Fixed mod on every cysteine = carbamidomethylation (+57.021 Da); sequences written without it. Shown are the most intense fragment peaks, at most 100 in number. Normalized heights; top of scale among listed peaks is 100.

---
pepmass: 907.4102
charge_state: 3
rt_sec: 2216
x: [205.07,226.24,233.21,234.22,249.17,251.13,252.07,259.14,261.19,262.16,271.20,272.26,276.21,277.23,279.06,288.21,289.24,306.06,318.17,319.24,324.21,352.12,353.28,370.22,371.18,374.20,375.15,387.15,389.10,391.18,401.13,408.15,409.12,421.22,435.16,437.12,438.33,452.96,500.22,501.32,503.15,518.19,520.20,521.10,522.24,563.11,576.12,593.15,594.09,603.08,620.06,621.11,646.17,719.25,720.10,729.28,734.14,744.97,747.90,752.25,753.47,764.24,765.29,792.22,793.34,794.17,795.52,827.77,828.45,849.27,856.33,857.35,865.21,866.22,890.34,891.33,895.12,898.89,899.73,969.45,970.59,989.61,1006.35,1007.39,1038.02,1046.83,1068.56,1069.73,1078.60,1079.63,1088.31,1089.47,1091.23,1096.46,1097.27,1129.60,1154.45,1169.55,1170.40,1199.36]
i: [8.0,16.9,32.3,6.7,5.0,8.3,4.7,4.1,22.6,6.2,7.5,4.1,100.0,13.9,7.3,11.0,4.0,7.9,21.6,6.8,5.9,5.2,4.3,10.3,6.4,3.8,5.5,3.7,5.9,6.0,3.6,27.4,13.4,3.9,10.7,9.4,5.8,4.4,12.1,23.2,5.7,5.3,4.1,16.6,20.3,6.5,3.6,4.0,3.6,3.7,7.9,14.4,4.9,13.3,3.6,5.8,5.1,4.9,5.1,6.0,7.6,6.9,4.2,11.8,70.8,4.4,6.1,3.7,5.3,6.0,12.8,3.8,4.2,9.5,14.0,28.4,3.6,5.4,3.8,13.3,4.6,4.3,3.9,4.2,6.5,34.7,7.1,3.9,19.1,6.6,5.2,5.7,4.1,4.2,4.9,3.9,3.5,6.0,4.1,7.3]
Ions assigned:
y2	276.21
y3	391.18
y4	522.24
y9	1006.35
y19+++	719.25
b2	261.19
b3	318.17
a2	233.21
First choice: IFGFTPTNGMHNIHM[Oxidation]NQGNAMDTR
Confidence: 80%
Close rivals: IFGFTPTNGM[Oxidation]HNIHMNQGNAMDTR [10%]
Taxon: Bacillus subtilis
Observed mass: 2719.209 Da

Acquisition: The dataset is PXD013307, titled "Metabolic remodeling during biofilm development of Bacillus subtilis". Origin (species): Bacillus subtilis subsp. subtilis NCIB 3610 = ATCC 6051 = DSM 10. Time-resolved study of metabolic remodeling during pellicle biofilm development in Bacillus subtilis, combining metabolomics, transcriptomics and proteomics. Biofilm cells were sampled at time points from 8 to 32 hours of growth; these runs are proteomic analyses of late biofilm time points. Protein digestion was performed with trypsin. Ions fragmented via HCD. Fragment masses are of low resolution, good to about 0.5 m/z.